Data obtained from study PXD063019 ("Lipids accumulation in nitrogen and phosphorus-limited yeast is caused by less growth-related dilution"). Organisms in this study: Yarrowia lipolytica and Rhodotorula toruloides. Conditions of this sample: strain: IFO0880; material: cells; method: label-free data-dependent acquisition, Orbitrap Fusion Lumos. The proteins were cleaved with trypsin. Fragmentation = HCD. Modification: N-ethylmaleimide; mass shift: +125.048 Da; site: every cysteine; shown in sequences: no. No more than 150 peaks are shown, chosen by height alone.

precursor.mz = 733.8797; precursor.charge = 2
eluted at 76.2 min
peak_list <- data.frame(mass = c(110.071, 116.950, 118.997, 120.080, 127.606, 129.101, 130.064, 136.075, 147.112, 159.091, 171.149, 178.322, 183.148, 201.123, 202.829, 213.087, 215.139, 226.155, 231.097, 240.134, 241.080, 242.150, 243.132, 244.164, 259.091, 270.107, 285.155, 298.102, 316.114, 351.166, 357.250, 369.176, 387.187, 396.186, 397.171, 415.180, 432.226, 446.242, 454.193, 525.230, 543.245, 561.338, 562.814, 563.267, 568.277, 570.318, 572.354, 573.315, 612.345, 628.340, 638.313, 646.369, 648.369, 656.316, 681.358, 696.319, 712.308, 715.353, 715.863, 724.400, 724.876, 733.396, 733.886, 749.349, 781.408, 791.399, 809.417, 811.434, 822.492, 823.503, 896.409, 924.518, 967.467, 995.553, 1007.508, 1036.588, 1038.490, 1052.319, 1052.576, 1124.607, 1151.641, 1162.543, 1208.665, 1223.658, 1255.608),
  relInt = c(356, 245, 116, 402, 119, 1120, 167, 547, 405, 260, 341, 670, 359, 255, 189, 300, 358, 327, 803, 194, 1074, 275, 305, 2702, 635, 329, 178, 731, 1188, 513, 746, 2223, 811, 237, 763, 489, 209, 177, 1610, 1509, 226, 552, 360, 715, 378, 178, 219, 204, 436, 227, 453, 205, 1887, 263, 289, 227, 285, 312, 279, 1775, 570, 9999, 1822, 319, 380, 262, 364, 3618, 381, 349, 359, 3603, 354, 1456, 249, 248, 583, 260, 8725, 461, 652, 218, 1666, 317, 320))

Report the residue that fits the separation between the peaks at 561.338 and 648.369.
The difference is 87.031, which corresponds to serine (S), residue mass 87.032.

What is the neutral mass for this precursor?
The expression (m/z − 1.00728) × 2 evaluates to 1465.745 Da.

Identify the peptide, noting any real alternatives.
1) EEGVGALYSGFLPK	very strong, 99%

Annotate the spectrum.
147.112 = y1+ | 244.164 = y2+ | 357.250 = y3+ | 561.338 = y5+ | 648.369 = y6+ | 811.434 = y7+ | 924.518 = y8+ | 995.553 = y9+ | 1052.576 = y10+ | 1151.641 = y11+ | 1208.665 = y12+ | 259.091 = b2+ | 316.114 = b3+ | 415.180 = b4+ | 543.245 = b6+ | 656.316 = b7+ | 129.101 = y1-H2O+ | 226.155 = y2-H2O+ | 241.080 = b2-H2O+ | 298.102 = b3-H2O+ | 397.171 = b4-H2O+ | 454.193 = b5-H2O+ | 525.230 = b6-H2O+ | 638.313 = b7-H2O+ | 231.097 = a2+ | 387.187 = a4+ | 724.876 = parent-H2O++ | 242.150 = int GAL | 285.155 = int GVGA | 120.080 = imm(F) | 136.075 = imm(Y)
Looks chimeric with: VVTQAAFWPMMGK [z=2] - 563.267 = y5+ | 749.349 = y6+ | 896.409 = y7+ | 1038.490 = y9+